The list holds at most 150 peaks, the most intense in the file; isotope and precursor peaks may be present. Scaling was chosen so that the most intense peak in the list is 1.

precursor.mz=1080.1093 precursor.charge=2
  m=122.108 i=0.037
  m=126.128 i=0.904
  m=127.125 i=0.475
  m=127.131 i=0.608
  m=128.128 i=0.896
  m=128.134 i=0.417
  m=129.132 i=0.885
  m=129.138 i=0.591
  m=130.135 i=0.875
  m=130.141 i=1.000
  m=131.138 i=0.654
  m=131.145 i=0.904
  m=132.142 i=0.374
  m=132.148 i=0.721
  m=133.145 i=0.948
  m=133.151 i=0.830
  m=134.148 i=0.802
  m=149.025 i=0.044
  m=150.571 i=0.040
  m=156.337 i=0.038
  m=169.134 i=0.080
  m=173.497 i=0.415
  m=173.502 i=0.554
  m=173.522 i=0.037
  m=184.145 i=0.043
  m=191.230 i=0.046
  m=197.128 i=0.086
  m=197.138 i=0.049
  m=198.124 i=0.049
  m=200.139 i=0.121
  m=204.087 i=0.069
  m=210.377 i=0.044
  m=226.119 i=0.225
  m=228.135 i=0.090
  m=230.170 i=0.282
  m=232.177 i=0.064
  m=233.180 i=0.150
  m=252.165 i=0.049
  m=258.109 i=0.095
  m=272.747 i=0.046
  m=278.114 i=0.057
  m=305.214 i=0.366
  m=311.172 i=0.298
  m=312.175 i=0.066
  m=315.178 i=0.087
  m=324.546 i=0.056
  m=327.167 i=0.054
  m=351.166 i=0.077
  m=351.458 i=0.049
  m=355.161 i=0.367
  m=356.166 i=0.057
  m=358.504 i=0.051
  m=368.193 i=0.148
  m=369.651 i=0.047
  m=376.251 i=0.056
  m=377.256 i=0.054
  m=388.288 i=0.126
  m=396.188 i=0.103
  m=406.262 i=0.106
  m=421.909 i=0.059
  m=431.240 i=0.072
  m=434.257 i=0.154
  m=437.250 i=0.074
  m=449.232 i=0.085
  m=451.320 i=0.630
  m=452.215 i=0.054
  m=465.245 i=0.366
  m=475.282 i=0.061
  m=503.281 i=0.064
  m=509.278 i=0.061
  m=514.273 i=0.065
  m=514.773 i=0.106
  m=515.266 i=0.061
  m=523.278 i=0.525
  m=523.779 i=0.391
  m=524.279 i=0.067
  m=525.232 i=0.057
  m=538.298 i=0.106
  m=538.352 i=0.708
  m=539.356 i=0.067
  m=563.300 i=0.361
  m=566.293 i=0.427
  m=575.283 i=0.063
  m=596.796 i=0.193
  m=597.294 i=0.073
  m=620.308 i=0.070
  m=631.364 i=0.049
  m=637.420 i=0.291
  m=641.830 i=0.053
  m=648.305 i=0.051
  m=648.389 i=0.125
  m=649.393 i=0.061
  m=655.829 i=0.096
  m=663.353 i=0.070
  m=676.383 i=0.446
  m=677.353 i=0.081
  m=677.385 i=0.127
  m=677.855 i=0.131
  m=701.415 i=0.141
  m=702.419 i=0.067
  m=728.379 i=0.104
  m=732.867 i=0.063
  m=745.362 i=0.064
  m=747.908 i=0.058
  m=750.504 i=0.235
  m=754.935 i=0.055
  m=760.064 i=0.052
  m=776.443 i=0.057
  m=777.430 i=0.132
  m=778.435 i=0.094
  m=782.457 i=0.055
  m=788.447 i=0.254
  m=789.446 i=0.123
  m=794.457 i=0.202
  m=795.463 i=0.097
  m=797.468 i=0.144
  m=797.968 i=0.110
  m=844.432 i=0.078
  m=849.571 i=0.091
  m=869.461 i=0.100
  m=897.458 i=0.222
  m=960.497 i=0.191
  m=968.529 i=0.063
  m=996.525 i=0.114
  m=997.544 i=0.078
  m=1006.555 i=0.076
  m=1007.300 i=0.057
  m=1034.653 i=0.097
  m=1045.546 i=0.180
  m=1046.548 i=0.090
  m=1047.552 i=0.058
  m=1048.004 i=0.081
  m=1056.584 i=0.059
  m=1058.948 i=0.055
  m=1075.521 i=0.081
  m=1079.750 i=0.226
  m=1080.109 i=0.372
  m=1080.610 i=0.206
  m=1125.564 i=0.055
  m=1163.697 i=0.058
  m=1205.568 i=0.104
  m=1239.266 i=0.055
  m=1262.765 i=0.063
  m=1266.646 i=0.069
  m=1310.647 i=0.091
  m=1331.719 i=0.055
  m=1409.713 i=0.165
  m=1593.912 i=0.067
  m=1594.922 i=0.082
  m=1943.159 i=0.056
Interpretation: [TMTpro]-C[Carbamidomethyl]TPPHVENAVIVSK[TMTpro]
P(correct): 0.99
Modified residues: a TMTpro tag on the N-terminus, carbamidomethylation on C1 and a TMTpro tag on K14; Molecular formula: C83[13C]14H161N21[15N]4O27S; Calculated monoisotopic mass: 2158.2066 Da; Intensity explained: 60%; Bond coverage: 11 of 13
Fragment ions: reporter 130.141; reporter 133.145; reporter 126.128; reporter 131.145; reporter 128.128; reporter 129.132; reporter 130.135; reporter 133.151; reporter 134.148; reporter 132.148; y2 538.352; reporter 131.138; y1 451.320; reporter 127.131; reporter 129.138; reporter 127.125; b2 566.293; reporter 128.134; reporter 132.142; p^2+ 1080.109; cleaved tag 305.214; b1 465.245; y3 637.420; y4 750.504; b5 897.458; p^2+ 13C 1080.610; b10 1409.713; y12^2+ 797.468; b6 996.525; y12^2+ 13C 797.968; a2 538.298; a5 869.461; y7 1034.653; b9^2+ 655.829; y5 849.571; b9 1310.647; a1 437.250; int(PPHV) 431.240; b8^2+ 620.308; y2 13C 539.356; a6 968.529; y9 1262.765; y8 1163.697; b7 1125.564; int(PHVENA) 648.305

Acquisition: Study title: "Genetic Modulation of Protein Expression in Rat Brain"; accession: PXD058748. Sample source (organism): Rattus norvegicus. Digestion of the proteins employed trypsin. The measurements used Orbitrap Fusion as the mass spectrometer and HCD for fragmentation.